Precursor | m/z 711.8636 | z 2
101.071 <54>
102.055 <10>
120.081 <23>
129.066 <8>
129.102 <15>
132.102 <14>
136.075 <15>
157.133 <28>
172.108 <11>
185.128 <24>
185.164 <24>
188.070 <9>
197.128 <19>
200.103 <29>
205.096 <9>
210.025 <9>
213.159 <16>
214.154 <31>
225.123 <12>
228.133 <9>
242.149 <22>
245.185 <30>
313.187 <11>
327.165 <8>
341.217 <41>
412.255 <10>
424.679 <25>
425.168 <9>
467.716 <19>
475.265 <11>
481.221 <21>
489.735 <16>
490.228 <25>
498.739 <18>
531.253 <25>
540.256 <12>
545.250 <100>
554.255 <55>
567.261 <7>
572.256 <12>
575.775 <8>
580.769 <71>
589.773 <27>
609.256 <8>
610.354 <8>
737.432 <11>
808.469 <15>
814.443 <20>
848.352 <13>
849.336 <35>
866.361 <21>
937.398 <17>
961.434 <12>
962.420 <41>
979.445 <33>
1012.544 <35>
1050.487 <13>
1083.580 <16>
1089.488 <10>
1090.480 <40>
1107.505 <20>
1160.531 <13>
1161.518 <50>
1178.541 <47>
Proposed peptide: QLEQDHDLQAIL [confident, 99%]
Chemical formula: C61H99N17O22
Theoretical neutral mass: 1421.7151 Da
Backbone bonds with an ion: 6 of 11
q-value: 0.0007
Source protein: ATP-dependent RNA helicase A (DHX9, Q08211)
Taxon: Homo sapiens
Neutral mass: 1421.713 Da
Identified fragments: 101.071 (a1); 102.055 (immonium E); 132.102 (y1); 157.133 (internal-AI-CO); 172.108 (internal-QA-CO); 185.128 (internal-AI); 200.103 (internal-QA); 214.154 (a2); 225.123 (b2-NH3); 242.149 (b2); 245.185 (y2); 313.187 (internal-LQA); 424.679 (b7-H2O(2+)); 425.168 (b7-NH3(2+)); 481.221 (b8-H2O(2+)); 490.228 (b8(2+)); 545.250 (b9-H2O(2+)); 554.255 (b9(2+)); 580.769 (b10-H2O(2+)); 589.773 (b10(2+)); 848.352 (b7-H2O); 849.336 (b7-NH3); 866.361 (b7); 961.434 (b8-H2O); 962.420 (b8-NH3); 979.445 (b8); 1089.488 (b9-H2O); 1090.480 (b9-NH3); 1107.505 (b9); 1160.531 (b10-H2O); 1161.518 (b10-NH3); 1178.541 (b10)
Likely interfering peptide: IVQAPTPEIKAAW, 2+, precursor 712.40. Ions: 205.096 (y1); 213.159 (b2); 341.217 (b3); 412.255 (b4); 475.265 (y4); 610.354 (b6); 814.443 (y7); 1012.544 (y9); 1083.580 (y10)

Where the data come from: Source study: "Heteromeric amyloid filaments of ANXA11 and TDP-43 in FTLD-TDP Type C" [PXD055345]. The sample was obtained from Homo sapiens. The sample: material: prefrontal cortex, sarkosyl-insoluble filament extract; clinical group: FTLD-TDP type C; extract: sarkosyl-insoluble, chymotrypsin digest; fraction: 1. Digestion was done with chymotrypsin. Setup: Q Exactive Plus, HCD.